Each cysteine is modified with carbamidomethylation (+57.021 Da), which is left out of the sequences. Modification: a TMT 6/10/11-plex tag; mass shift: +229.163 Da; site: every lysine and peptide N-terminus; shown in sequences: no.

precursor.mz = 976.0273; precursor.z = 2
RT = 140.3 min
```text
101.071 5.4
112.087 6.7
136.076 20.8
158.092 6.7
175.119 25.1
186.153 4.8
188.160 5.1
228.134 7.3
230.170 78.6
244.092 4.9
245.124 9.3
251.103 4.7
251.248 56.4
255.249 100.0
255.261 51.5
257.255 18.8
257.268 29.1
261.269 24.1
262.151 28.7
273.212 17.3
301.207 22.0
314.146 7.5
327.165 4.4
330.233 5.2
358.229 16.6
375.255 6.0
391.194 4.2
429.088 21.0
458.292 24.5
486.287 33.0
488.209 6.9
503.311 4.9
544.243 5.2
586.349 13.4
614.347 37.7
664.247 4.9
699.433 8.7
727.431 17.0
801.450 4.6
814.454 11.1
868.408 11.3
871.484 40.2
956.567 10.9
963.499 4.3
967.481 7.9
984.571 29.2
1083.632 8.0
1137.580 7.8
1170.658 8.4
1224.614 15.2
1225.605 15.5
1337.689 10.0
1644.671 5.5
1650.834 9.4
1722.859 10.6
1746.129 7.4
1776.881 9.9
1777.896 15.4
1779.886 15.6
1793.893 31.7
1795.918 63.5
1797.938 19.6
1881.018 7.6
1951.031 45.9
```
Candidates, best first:
#1 AGQQLSGIVSYLNESR (confident, 99%)
Mods: only the fixed ones
Precursor error: +1.4 ppm
Intensity explained: 48%
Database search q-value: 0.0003
Identified fragments:
| m/z | ion |
|---|---|
| 101.071 | imm Q |
| 112.087 | imm R-NH3 |
| 136.076 | imm Y |
| 158.092 | y1-NH3 |
| 175.119 | y1 |
| 230.170 | intact tag |
| 245.124 | y2-NH3 |
| 262.151 | y2 |
| 273.212 | a1 |
| 301.207 | b1 |
| 314.146 | internal GQQ |
| 330.233 | a2 |
| 358.229 | b2 |
| 391.194 | y3 |
| 458.292 | a3 |
| 486.287 | b3 |
| 488.209 | y4-NH3 |
| 586.349 | a4 |
| 614.347 | b4 |
| 699.433 | a5 |
| 727.431 | b5 |
| 814.454 | b6 |
| 868.408 | y7 |
| 871.484 | b7 |
| 956.567 | a8 |
| 967.481 | y8 |
| 984.571 | b8 |
| 1083.632 | b9 |
| 1137.580 | y10 |
| 1170.658 | b10 |
| 1224.614 | y11 |
| 1337.689 | y12 |
| 1650.834 | y15 |

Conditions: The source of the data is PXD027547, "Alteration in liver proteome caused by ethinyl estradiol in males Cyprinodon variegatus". The sample originates from Cyprinodon variegatus. Sample details: run type: fraction series; material: liver; sex: male; TMT mix: 5 ethinyl estradiol 100 ng/L pools and 5 solvent control (DMSO) pools; time: 7 days exposure. Protease: trypsin. Tandem mass spectra were obtained on LTQ Orbitrap Elite.